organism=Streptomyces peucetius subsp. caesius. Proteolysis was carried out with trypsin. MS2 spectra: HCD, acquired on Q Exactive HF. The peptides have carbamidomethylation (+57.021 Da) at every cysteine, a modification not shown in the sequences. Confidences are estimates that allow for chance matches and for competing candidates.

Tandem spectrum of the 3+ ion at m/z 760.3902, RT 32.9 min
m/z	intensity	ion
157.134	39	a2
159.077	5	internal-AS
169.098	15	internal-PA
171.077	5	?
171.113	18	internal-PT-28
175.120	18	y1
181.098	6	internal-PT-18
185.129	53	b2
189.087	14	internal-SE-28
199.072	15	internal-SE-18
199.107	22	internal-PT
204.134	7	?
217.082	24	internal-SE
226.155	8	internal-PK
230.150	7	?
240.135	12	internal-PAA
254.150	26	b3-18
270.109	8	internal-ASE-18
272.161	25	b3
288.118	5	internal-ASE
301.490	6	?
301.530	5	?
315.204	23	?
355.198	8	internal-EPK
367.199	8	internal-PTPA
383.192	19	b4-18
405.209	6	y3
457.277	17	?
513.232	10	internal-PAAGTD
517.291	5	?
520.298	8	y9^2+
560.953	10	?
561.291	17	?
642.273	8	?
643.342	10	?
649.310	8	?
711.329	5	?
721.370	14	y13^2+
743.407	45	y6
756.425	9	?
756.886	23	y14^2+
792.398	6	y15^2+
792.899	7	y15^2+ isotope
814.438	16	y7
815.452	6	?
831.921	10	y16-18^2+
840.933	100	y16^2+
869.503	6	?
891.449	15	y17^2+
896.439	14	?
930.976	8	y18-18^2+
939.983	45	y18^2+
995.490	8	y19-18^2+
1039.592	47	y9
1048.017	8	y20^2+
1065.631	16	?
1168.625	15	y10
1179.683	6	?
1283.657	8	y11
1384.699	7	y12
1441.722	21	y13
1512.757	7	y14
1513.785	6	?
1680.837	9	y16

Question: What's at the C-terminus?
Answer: Arginine (R).

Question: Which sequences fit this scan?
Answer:
* LASEPTPAAGTDEPKAPQLTER, very strong, 99%